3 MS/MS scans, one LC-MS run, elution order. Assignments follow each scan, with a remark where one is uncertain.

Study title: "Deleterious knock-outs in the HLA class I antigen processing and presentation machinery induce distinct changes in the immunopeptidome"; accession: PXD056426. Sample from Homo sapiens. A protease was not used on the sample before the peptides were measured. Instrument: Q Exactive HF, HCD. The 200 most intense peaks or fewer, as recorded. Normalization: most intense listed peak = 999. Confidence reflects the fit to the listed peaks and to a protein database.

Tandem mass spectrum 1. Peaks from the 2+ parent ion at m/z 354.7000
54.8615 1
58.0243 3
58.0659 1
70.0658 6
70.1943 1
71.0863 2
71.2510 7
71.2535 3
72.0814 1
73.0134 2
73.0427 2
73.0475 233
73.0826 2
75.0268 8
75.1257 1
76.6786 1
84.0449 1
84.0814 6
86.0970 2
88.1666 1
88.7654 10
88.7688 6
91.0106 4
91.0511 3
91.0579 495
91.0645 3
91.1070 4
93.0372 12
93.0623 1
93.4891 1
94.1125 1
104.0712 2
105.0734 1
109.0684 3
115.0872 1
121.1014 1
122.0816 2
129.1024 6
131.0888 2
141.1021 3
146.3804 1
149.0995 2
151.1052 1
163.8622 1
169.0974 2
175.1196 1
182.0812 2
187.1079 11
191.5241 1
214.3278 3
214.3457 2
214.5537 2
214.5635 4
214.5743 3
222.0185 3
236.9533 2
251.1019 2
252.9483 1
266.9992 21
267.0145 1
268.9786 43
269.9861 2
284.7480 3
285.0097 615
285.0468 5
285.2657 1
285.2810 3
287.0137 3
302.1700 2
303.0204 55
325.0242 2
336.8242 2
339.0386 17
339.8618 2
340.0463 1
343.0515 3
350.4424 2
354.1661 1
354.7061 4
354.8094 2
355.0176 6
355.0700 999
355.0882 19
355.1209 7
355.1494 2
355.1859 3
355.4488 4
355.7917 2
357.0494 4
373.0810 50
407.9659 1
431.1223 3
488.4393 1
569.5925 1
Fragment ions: none
Best match: no reliable match

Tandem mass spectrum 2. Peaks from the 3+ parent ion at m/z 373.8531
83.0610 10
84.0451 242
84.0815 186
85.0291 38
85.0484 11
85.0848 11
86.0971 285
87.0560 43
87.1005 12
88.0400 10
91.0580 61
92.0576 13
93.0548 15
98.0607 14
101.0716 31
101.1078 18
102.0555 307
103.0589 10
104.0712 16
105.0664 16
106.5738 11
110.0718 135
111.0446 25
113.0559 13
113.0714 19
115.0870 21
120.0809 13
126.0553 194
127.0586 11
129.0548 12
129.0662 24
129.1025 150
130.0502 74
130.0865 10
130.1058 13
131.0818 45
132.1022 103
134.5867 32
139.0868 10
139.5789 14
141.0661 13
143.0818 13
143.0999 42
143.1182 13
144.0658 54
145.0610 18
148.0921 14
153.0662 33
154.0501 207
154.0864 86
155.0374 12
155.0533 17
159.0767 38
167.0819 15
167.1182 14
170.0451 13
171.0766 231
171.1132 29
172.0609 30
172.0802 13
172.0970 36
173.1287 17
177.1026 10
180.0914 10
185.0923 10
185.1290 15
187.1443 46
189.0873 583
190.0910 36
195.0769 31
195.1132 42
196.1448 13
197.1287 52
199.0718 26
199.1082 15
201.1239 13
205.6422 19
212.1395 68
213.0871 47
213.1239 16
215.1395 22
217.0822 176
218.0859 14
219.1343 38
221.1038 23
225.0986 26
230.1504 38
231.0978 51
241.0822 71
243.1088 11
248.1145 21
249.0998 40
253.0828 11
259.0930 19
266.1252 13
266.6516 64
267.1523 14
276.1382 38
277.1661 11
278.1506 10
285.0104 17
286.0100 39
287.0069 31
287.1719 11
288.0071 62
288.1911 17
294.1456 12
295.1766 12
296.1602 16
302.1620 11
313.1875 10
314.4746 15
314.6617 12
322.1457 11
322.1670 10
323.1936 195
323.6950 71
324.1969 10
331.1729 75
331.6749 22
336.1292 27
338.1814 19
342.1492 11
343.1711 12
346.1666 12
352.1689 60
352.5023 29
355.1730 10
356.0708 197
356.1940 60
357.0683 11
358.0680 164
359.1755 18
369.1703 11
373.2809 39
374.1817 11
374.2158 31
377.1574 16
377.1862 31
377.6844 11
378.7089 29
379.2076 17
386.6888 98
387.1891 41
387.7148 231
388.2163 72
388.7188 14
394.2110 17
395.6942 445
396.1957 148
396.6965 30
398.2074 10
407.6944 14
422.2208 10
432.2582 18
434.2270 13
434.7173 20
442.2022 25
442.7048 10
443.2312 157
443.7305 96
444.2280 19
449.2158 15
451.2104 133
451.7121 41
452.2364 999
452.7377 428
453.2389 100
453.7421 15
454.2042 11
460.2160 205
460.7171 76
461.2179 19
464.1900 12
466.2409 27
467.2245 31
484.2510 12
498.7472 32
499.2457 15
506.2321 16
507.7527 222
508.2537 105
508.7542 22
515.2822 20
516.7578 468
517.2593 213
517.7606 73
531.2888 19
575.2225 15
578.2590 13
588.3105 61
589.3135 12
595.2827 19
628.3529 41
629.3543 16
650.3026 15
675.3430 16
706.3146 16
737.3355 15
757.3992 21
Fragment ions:
| m/z | ion |
|---|---|
| 132.1022 | y1 |
| 219.1343 | y2 |
| 432.2582 | y4 |
| 323.1936 | y6++ |
| 387.7148 | y7++ |
| 452.2364 | y8++ |
| 516.7578 | y9++ |
| 217.0822 | b2 |
| 451.2104 | b8++ |
| 201.1239 | y2-H2O |
| 628.3529 | y6-NH3 |
| 757.3992 | y7-NH3 |
| 378.7089 | y7-H2O++ |
| 443.2312 | y8-H2O++ |
| 507.7527 | y9-H2O++ |
| 199.0718 | b2-H2O |
| 442.2022 | b8-H2O++ |
| 189.0873 | a2 |
| 145.0610 | int. GS |
| 231.0978 | int. EE-CO |
| 241.0822 | int. EE-H2O |
| 259.0930 | int. EE |
| 343.1711 | int. EGR |
| 84.0451 | immonium E-H2O |
| 86.0971 | immonium L/I |
| 102.0555 | immonium E |
| 85.0484 | immonium E-H2O isotope |
| 87.1005 | immonium L/I isotope |
| 103.0589 | immonium E isotope |
| 190.0910 | a2 isotope |
| 218.0859 | b2 isotope |
| 323.6950 | y6++ isotope |
| 324.1969 | y6++ 2nd isotope |
| 379.2076 | y7-H2O++ isotope |
| 388.2163 | y7++ isotope |
| 388.7188 | y7++ 2nd isotope |
| 442.7048 | b8-H2O++ isotope |
| 443.7305 | y8-H2O++ isotope |
| 444.2280 | y8-H2O++ 2nd isotope |
| 451.7121 | b8++ isotope |
| 452.7377 | y8++ isotope |
| 453.2389 | y8++ 2nd isotope |
| 453.7421 | y8++ 3rd isotope |
| 508.2537 | y9-H2O++ isotope |
| 508.7542 | y9-H2O++ 2nd isotope |
| 517.2593 | y9++ isotope |
| 517.7606 | y9++ 2nd isotope |
| 629.3543 | y6-NH3 isotope |
Best match: SEEEGRRGSL 98%
Bonds covered: 7 of 9 | Order taken from the database: G5-R6, R7-G8

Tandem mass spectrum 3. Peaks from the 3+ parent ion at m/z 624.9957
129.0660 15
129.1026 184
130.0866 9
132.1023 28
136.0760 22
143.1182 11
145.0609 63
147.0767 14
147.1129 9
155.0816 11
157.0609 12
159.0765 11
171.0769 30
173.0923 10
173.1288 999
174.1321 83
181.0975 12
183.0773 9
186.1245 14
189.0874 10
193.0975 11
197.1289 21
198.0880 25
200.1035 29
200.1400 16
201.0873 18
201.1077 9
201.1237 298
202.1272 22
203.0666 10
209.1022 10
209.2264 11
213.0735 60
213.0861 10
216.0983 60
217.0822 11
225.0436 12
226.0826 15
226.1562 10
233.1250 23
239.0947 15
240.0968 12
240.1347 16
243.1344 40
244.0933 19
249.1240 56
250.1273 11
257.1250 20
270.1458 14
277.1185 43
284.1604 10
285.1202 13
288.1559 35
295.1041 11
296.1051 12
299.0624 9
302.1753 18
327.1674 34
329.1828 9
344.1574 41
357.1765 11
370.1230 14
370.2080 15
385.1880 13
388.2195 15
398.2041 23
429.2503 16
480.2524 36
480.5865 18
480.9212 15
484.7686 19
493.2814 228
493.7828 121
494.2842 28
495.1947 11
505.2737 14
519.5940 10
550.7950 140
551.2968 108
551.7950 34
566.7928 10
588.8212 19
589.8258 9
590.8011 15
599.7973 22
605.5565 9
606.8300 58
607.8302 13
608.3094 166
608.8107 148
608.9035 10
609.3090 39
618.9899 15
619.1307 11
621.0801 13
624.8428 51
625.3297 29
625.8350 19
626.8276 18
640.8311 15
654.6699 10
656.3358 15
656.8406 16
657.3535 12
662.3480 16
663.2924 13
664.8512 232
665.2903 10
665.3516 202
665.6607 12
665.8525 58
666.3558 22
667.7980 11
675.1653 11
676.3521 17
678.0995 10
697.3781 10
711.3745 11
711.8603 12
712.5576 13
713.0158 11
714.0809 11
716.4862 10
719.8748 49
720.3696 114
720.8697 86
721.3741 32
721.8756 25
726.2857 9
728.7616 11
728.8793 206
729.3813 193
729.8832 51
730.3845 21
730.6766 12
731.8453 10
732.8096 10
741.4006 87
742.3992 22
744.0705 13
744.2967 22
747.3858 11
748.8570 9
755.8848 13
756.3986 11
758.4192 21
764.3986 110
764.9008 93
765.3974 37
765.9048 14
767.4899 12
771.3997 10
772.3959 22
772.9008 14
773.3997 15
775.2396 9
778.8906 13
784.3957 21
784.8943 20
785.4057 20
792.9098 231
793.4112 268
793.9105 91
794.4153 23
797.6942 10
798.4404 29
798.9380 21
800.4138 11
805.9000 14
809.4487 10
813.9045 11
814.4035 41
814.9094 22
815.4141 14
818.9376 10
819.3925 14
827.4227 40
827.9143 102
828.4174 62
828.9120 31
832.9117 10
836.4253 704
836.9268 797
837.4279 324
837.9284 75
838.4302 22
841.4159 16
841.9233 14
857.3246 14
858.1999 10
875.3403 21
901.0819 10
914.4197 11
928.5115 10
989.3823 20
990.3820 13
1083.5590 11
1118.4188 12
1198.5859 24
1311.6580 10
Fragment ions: none
Best match: unknown